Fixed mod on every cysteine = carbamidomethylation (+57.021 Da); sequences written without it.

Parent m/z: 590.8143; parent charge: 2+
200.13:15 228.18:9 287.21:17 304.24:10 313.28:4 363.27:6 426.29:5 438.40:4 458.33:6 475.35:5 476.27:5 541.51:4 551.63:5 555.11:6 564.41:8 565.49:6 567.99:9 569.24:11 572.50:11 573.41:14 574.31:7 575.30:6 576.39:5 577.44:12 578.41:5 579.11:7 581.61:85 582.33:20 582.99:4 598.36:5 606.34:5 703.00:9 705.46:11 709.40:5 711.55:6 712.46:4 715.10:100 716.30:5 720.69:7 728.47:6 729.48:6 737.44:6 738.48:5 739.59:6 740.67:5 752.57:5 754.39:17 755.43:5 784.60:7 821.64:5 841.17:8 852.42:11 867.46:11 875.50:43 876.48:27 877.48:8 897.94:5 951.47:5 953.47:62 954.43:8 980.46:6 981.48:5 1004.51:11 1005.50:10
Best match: AQIIGVEMYR as its M+1 isotope, fairly confident
Chemical formula: C52H86N14O15S | Explained intensity: 26% | Order not shown by the fragments: A1-Q2, G5-V6, M8-R10
Labelled peaks: y(4) at 598.36; y(6) +GV at 754.39; y(7) +I at 867.46; y(8) +I at 980.46; b(2) +AQ at 200.13; b(3) +I at 313.28; b(4) +I at 426.29; b(6) +GV at 582.33; b(7) +E at 711.55; y(6)-17 at 737.44; b(6)-18 at 564.41; p-18(2+) at 581.61; y(6)+i at 755.43; y(8)+i at 981.48

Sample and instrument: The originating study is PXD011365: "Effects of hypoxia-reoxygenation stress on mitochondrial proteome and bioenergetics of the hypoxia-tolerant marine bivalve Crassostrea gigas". Sample from Magallana gigas. Enzyme: trypsin. Fragment masses are of low resolution, good to about 0.5 m/z.